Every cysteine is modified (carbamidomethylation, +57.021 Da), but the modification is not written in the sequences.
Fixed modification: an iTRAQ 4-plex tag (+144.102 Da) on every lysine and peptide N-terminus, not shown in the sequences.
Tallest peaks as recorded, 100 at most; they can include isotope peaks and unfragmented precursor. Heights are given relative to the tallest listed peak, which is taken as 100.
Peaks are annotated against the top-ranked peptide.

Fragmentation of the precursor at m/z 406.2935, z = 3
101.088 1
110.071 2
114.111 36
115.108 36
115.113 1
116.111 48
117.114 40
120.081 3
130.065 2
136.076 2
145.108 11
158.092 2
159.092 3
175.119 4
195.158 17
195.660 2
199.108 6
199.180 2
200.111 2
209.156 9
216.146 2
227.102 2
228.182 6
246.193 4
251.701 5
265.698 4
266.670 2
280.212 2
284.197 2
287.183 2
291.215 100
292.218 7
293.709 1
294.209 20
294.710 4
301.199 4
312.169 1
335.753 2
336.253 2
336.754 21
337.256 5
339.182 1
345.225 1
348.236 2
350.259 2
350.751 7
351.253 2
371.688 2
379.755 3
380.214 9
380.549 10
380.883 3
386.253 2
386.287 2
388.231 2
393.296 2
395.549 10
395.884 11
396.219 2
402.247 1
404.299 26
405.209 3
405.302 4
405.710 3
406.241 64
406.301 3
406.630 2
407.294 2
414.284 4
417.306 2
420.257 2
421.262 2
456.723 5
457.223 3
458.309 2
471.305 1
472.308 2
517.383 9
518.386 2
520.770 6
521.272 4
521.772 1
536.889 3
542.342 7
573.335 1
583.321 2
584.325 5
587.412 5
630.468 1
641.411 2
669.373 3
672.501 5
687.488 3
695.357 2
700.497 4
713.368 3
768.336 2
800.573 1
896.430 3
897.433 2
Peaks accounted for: 291.215 y1+ | 404.299 y2+ | 517.383 y3+ | 630.468 y4+ | 687.488 y5+ | 800.573 y6+ | 417.306 b1+ | 209.156 b1++ | 265.698 b2++ | 587.412 b3+ | 294.209 b3++ | 700.497 b4+ | 350.751 b4++ | 386.287 y2-H2O+ | 672.501 a4+ | 284.197 internal-LGL | 145.108 tag ion | 114.111 reporter ion | 115.108 reporter ion | 115.113 reporter ion | 116.111 reporter ion | 117.114 reporter ion | 292.218 y1+ M+1 | 294.710 b3++ M+1 | 351.253 b4++ M+1 | 405.302 y2+ M+1 | 518.386 y3+ M+1
Shortlist:
- KLGLLLK (confidence 85%)
- KLGILIK (confidence 15%)
The sequence fits with Ile and with Leu.
PTMs: only the fixed ones
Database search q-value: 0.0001
Measured neutral mass: 1215.859 Da

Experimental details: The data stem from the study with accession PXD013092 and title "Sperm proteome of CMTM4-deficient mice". The sample originates from Mus musculus. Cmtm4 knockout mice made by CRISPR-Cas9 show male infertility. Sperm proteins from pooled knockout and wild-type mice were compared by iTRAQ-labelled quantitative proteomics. Experimental condition: material: sperm; itraq mix: Cmtm4 knockout and wild type. Proteolysis: trypsin. Note that the instrument was Q Exactive.